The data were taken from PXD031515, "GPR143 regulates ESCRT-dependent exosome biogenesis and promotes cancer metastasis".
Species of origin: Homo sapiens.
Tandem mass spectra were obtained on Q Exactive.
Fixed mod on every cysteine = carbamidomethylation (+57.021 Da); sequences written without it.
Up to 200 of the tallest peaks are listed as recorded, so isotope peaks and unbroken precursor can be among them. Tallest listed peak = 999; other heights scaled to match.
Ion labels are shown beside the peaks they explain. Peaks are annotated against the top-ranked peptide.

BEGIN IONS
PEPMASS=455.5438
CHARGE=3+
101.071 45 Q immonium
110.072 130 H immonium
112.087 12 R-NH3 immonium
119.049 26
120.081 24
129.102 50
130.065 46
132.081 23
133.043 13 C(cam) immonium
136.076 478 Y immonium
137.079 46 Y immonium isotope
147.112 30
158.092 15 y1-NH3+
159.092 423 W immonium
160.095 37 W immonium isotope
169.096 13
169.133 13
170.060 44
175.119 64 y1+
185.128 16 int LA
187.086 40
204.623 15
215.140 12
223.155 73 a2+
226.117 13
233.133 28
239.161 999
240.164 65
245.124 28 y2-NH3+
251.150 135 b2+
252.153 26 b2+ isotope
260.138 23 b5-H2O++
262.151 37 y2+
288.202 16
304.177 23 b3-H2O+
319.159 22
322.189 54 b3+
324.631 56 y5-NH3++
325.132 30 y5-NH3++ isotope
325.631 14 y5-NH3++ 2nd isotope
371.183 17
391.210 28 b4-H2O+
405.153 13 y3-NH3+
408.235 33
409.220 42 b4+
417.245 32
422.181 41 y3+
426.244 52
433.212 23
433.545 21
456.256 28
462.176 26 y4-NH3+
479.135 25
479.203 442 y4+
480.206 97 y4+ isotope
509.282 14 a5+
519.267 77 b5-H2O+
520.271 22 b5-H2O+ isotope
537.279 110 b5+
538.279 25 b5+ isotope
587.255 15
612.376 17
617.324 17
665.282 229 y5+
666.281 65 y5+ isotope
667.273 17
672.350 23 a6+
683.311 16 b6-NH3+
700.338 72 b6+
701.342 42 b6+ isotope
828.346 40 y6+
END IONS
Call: HLASQYWGCSR
How sure: 99%
Could also be: n/a
Chemical formula: C59H85N19O17S | Calculated mass: 1363.6092 Da | Matched intensity: 64% | Bonds covered: 9 of 10 | Protein match: TBC1 domain family member 9B (TBC1D9B, Q66K14) | Protein positions: 831-841 | Precursor neutral mass: 1363.610 Da